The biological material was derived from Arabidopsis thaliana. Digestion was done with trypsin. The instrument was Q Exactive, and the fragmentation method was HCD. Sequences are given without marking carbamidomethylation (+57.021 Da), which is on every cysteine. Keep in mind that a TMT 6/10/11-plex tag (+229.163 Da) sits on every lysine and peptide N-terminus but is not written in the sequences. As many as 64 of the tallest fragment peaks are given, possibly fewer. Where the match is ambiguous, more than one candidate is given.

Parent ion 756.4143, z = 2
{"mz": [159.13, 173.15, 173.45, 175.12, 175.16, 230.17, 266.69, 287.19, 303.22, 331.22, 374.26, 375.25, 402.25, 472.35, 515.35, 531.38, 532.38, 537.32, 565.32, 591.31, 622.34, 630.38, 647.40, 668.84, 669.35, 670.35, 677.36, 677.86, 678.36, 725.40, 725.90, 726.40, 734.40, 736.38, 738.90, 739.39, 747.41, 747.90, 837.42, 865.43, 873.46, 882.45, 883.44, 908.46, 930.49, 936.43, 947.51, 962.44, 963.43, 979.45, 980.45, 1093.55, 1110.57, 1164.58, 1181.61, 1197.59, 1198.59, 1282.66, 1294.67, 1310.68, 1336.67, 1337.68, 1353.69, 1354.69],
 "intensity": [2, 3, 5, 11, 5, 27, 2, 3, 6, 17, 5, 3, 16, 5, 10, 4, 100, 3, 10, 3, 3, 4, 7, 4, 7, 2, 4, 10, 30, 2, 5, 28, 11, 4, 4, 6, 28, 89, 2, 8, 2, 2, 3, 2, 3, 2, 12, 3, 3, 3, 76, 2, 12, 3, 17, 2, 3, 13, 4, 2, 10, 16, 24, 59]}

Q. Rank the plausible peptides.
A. TAYGNEDKR
Probability correct: 0.99

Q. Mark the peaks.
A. y1 = 175.12 | cleaved tag = 230.17 | a1 = 303.22 | b1 = 331.22 | a2 = 374.26 | b2 = 402.25 | y2-NH3 = 515.35 | y2 = 532.38 | a3 = 537.32 | b3 = 565.32 | y8 2+ = 591.31 | b4 = 622.34 | y3-NH3 = 630.38 | y3 = 647.40 | b8 2+ = 669.35 | b5 = 736.38 | precursor-H2O 2+ = 747.41 | precursor-NH3 2+ = 747.90 | a6 = 837.42 | b6 = 865.43 | y5-NH3 = 873.46 | y6 = 947.51 | b7-H2O = 962.44 | b7-NH3 = 963.43 | b7 = 980.45 | y7-NH3 = 1093.55 | y7 = 1110.57 | y8-NH3 = 1164.58 | y8 = 1181.61

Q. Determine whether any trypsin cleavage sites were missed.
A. missed=1; after K8.

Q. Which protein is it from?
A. RGG repeats nuclear RNA binding protein B (RGGB, O23593), residues 146 to 154 (shared; other genes: 2).

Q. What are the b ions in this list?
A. b1, b2, b3, b4, b5, b6, b7 and b8.

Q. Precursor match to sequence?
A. That is an error of -0.3 ppm, since the calculated m/z is 756.4146.